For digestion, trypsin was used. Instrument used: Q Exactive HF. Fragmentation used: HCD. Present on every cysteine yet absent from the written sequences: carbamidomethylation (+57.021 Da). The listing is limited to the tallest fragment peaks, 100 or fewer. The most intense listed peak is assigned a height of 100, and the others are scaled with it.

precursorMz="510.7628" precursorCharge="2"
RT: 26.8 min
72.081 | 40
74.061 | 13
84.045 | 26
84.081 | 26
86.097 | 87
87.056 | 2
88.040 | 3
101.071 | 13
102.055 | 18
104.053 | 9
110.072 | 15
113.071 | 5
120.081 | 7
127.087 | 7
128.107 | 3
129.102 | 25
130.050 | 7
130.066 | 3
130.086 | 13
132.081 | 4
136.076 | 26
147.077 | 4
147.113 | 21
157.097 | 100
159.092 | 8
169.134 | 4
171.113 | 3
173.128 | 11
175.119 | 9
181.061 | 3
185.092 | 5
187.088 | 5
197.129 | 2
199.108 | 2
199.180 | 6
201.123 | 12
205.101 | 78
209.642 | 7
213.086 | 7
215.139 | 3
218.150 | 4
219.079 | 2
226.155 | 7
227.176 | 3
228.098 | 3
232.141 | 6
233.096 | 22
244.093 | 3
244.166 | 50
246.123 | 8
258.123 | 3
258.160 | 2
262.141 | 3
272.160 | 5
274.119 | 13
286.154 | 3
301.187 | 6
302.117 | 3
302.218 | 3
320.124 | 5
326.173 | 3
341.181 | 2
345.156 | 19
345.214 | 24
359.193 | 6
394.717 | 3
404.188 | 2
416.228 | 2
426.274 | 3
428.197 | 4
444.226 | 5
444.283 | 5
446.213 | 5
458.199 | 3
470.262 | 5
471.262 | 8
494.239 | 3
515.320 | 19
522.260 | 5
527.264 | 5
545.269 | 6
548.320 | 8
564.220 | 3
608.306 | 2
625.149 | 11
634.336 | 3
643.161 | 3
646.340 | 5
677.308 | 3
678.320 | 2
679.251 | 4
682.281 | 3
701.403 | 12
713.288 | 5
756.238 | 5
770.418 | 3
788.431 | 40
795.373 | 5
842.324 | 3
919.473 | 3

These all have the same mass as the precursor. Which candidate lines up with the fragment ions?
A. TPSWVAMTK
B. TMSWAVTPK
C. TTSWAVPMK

The answer is B, TMSWAVTPK. Per candidate, the matched b and y ions number 3 for A, 12 for B and 2 for C.

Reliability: high
Fragment annotation: {"V immonium": 72.081, "a1": 74.061, "K-NH3 immonium": 84.081, "M immonium": 104.053, "y1-H2O": 129.102, "y1-NH3": 130.086, "y1": 147.113, "W immonium": 159.092, "a2": 205.101, "y2-H2O": 226.155, "b2": 233.096, "y2": 244.166, "y5^2": 258.160, "internal AVT": 272.160, "b3-H2O": 302.117, "b3": 320.124, "internal SWA": 345.156, "y3": 345.214, "y7^2": 394.717, "y4-H2O": 426.274, "internal SWAV": 444.226, "y4": 444.283, "y5": 515.320, "y6": 701.403, "y7-H2O": 770.418, "y7": 788.431, "y8": 919.473}